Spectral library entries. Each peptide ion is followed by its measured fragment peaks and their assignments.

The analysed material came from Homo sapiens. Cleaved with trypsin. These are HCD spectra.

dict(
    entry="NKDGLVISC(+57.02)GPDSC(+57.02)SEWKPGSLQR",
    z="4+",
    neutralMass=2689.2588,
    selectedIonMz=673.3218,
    productMz=[101.071, 105.066, 110.072, 120.081, 127.087, 129.102, 133.043, 136.076, 137.117, 159.092, 173.128, 175.119, 185.165, 201.123, 213.088, 214.082, 230.113, 243.146, 248.070, 257.139, 285.134, 313.187, 314.209, 329.187, 358.174, 385.208, 414.233, 506.237, 523.286, 528.278, 549.591, 549.926, 568.599, 572.787, 599.352, 621.941, 627.346, 646.353, 657.368, 717.843, 740.429, 775.354, 785.465, 809.454, 823.883, 827.470, 843.383, 852.393, 903.449, 912.427, 918.427, 922.461, 923.901, 924.392, 932.411, 971.546, 975.924, 1031.530, 1032.498, 1034.498, 1035.531, 1062.573, 1148.629, 1187.609],
    I=[7, 11, 13, 20, 5, 23, 15, 9, 5, 5, 20, 6, 5, 21, 5, 5, 5, 7, 10, 11, 18, 6, 6, 7, 5, 8, 5, 6, 9, 21, 12, 13, 5, 5, 7, 6, 74, 5, 100, 16, 21, 12, 15, 6, 43, 5, 5, 63, 5, 7, 5, 6, 5, 6, 20, 15, 30, 5, 8, 6, 8, 16, 6, 7],
    ann=["Q immonium", "", "", "", "", "", "C(cam) immonium", "", "", "W immonium", "int. IS-CO", "y1", "", "int. IS", "int. PD", "", "", "b2", "int. SC(+57.02)", "", "", "", "", "y6^2+", "b3", "int. DGLV", "b8^2+", "", "", "b5", "y14^3+", "y14^3+ iso1", "y15^3+", "", "a6", "y16^3+", "b6", "", "y6", "y12^2+", "b7", "y13^2+", "y7", "b8-H2O", "y14^2+", "b8", "y15-H2O^2+", "y15^2+", "", "", "", "", "y16-NH3^2+", "", "y16^2+", "y8", "y17^2+", "", "", "", "", "", "", "y10"]
)
Estimated confidence: very strong

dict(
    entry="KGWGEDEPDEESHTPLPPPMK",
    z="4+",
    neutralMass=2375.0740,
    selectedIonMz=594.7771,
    productMz=[166.086, 175.119, 185.056, 201.123, 203.066, 213.087, 215.139, 231.098, 235.107, 245.075, 253.117, 263.103, 270.145, 285.160, 298.141, 310.177, 334.137, 342.130, 344.164, 348.135, 359.119, 372.202, 375.205, 375.656, 398.658, 471.172, 472.259, 519.586, 525.590, 558.272, 564.278, 569.312, 571.310, 655.286, 672.833, 673.292, 679.303, 681.837, 695.259, 729.445, 730.352, 739.355, 758.346, 774.343, 775.359, 778.301, 779.461, 780.455, 784.318, 787.880, 790.325, 796.310, 799.324, 802.335, 809.438, 813.845, 862.406, 880.492, 889.380, 890.394, 961.477, 962.431, 1006.457, 1007.439],
    I=[9, 9, 7, 9, 6, 17, 9, 9, 12, 16, 7, 9, 9, 11, 11, 6, 6, 6, 9, 7, 7, 13, 24, 6, 9, 6, 43, 21, 14, 21, 48, 100, 8, 11, 11, 58, 21, 7, 6, 6, 10, 15, 18, 8, 7, 7, 22, 11, 12, 30, 6, 11, 9, 54, 8, 16, 10, 7, 9, 11, 13, 7, 13, 8],
    ann=["", "", "", "", "", "int. PD", "", "", "", "int. ED", "", "", "", "y5^2+", "", "", "", "int. DEP", "", "", "", "b3", "y3", "", "", "int. EDEP", "y4", "", "y14^3+", "b5", "", "y5", "", "b6-H2O", "y12-H2O^2+", "b6", "", "y12^2+", "int. PDEESH", "", "y13-H2O^2+", "y13^2+", "", "a7", "", "", "y7", "", "b7-H2O", "y14^2+", "b14-H2O^2+", "", "b14^2+", "b7", "", "", "", "y8", "", "", "", "", "", ""]
)
Estimated confidence: very strong